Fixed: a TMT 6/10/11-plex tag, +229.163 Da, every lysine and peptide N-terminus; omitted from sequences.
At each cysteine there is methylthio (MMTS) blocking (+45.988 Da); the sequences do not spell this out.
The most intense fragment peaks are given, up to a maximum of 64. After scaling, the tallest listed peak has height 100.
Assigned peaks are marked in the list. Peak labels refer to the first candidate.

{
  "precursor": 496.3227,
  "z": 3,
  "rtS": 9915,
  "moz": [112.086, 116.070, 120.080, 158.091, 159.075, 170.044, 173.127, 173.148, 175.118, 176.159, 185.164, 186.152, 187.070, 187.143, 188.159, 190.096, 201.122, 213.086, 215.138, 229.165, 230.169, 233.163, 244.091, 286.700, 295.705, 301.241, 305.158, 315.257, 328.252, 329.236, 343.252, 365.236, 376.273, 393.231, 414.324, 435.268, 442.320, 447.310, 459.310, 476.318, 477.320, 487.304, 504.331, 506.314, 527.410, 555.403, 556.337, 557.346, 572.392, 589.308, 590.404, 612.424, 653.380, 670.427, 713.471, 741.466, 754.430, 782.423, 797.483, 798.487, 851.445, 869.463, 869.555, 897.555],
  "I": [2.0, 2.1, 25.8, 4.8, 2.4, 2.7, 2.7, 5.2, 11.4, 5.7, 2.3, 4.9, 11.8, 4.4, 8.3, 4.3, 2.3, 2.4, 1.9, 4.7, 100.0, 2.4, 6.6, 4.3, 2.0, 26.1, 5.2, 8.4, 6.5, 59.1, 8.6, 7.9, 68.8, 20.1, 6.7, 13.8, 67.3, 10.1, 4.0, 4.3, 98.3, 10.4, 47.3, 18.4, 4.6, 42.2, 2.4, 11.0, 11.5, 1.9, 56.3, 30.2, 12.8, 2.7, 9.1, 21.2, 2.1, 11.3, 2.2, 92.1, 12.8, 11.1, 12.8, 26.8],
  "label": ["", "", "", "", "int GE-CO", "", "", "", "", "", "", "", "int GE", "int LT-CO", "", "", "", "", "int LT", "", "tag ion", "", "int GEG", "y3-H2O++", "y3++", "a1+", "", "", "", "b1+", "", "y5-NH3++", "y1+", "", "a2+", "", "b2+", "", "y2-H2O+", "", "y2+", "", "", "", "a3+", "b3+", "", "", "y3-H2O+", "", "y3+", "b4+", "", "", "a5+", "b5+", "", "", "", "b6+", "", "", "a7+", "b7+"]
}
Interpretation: VLIGEGVLTK - 50%; else VLLGEGVLTK - 50%
Mass alone cannot separate the I and L versions.
Neutral mass: 1485.946 Da

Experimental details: Species listed for the study: Mus musculus and Rattus norvegicus. Proteins were subjected to digestion with trypsin. Note that the instrument was Q Exactive HF.